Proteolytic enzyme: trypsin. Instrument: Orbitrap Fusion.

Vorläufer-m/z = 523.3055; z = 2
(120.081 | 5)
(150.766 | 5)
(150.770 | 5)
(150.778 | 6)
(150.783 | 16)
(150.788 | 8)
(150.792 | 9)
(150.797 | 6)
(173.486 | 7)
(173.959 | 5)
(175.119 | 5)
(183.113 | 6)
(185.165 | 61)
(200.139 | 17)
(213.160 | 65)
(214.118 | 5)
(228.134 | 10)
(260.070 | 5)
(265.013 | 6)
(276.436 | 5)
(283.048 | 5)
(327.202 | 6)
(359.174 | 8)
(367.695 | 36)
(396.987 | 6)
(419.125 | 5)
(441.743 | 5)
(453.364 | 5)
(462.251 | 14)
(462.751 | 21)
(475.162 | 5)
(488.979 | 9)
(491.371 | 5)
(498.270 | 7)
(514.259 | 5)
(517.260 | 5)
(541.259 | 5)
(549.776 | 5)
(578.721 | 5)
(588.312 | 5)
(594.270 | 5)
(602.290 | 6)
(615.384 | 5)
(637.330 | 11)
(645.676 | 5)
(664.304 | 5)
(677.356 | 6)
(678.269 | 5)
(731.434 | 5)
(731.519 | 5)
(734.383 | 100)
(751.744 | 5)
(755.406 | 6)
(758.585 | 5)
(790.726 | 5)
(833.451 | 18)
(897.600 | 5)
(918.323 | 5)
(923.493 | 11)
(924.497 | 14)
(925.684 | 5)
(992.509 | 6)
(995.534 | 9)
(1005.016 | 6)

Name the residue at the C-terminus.
Arginine, symbol R.

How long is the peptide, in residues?
Number of residues: 9.

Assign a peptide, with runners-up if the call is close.
VLVPLGYER (98%)

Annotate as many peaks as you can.
y1 at 175.119 | a2 at 185.165 | b2 at 213.160 | y6^2 at 367.695 | y5 at 637.330 | y6 at 734.383 | y7 at 833.451

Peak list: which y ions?
y1, y5, y6 and y7.

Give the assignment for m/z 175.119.
m/z 175.119 represents y1, namely the last residue (R), charge 1+.

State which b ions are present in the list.
b2.

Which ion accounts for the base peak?
The peak at m/z 734.383 belongs to y6, i.e. the last 6 residues (PLGYER), charge 1+.